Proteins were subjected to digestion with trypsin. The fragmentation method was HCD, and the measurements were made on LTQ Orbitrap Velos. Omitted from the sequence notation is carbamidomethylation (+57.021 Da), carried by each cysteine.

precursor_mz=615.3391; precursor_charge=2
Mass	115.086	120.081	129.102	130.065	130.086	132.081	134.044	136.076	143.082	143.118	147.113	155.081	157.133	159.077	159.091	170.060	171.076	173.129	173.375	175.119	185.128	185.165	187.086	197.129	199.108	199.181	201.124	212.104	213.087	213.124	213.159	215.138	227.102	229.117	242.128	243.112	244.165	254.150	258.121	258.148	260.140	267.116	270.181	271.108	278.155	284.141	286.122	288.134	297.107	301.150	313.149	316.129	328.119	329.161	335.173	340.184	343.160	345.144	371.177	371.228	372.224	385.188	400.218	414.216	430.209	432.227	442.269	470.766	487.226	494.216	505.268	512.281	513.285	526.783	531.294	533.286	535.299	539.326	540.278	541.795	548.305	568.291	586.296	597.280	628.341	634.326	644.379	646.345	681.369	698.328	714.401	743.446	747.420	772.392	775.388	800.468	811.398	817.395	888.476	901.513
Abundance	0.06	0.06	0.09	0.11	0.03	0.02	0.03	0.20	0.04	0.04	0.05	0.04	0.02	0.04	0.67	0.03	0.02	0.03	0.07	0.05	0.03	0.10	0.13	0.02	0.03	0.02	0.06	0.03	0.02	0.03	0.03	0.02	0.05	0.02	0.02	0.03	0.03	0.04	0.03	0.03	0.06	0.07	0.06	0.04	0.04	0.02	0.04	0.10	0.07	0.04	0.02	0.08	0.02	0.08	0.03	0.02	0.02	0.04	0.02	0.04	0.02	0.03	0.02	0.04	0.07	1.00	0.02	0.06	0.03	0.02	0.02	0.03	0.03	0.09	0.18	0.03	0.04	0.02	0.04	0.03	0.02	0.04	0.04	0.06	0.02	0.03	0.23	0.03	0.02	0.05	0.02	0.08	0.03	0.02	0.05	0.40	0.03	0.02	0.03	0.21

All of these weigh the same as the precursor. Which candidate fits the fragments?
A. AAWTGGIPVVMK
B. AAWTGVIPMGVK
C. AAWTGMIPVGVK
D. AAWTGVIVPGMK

D, that is, AAWTGVIVPGMK. Match counts for b and y ions: 10 for A, 12 for B, 9 for C and 15 for D.

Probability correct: 99%
Fragment ions: 432.227 y4; 159.091 imm. W; 800.468 y8; 644.379 y6; 901.513 y9; 531.294 y5; 185.165 internal-VI-CO; 288.134 internal-WT; 129.102 y1-H2O; 743.446 y7; 329.161 b3; 430.209 b4; 270.181 internal-GVI; 115.086 a2; 260.140 y2-H2O; 147.113 y1; 414.216 y4-H2O; 143.082 b2; 278.155 y2; 254.150 internal-VPG; 535.299 y10-H2O^2+; 286.122 internal-PGM; 568.291 b6-H2O; 159.077 internal-TG; 586.296 b6; 155.081 internal-PG; 371.228 internal-TGVI; 213.159 internal-VI; 335.173 y3; 130.086 y1-NH3; 258.121 internal-AW; 385.188 internal-VPGM; 487.226 b5; 681.369 b7-H2O; 372.224 y7^2+; 197.129 internal-VP